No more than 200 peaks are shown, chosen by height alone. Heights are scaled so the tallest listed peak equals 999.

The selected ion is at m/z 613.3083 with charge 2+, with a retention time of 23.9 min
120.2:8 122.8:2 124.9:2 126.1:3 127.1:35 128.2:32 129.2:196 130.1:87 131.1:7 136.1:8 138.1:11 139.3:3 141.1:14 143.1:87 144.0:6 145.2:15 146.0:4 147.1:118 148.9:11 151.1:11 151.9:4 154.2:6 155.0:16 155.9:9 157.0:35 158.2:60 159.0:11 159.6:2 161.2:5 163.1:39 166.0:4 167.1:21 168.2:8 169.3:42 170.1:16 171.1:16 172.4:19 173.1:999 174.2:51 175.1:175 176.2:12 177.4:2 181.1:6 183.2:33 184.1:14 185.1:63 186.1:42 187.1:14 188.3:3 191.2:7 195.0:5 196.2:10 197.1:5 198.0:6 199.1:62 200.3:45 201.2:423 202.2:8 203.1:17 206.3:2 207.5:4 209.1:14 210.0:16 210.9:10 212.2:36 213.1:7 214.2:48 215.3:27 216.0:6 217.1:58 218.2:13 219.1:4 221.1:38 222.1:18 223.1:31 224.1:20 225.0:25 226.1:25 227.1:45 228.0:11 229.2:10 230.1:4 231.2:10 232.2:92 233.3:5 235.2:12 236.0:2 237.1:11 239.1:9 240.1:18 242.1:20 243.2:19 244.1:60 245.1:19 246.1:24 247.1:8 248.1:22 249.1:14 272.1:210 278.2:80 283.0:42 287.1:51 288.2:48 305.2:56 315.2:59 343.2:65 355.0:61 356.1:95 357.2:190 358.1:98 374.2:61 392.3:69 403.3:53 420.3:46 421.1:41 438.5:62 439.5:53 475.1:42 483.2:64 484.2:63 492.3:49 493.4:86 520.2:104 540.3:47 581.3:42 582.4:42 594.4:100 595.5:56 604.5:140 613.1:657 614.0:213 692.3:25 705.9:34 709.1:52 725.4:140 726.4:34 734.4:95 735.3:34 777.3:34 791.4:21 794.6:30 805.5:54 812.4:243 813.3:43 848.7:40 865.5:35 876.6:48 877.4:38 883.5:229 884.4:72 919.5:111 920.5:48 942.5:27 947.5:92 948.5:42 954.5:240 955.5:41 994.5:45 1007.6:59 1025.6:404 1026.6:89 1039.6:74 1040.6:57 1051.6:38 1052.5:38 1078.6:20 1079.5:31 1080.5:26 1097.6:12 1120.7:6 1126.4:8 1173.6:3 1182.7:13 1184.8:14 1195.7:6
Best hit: TVAAASMTTSGTK
Conf.: secure
Modified residues: none
Molecular formula: C49H88N14O20S
Theoretical neutral mass: 1224.6020 Da
Mass error: +0.0 ppm
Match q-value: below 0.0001
Source protein: (S)-3-amino-2-methylpropionate transaminase (MSMEI_2427, I7FBL3)
Protein positions: 130-142
Species: Mycolicibacterium smegmatis
Matched peaks:
147.1: y(1) +K
248.1: y(2) +T
305.2: y(3) +G
392.3: y(4) +S
493.4: y(5) +T
594.4: y(6) +T
725.4: y(7) +M
812.4: y(8) +S
883.5: y(9) +A
954.5: y(10) +A
1025.6: y(11) +A
201.2: b(2) +TV
272.1: b(3) +A
343.2: b(4) +A
1079.5: b(12)
129.2: y(1)-H2O
374.2: y(4)-H2O
865.5: y(9)-H2O
1007.6: y(11)-H2O
183.2: b(2)-H2O
173.1: a(2)
244.1: a(3)
315.2: a(4)
1051.6: a(12)
604.5: precursor-H2O 2+
726.4: y(7) isotope
813.3: y(8) isotope
884.4: y(9) isotope
955.5: y(10) isotope
1026.6: y(11) isotope
1080.5: b(12) isotope

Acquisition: Sample source (organism): Mycolicibacterium smegmatis. Sample details: material: whole cells; medium: Middlebrook 7H9; time: mid-exponential phase (OD600 0.8); genotype: wild type. Proteins were proteolysed with trypsin. Instrument of acquisition: Orbitrap Fusion. Low-resolution MS/MS; allow 0.5 m/z on fragment masses.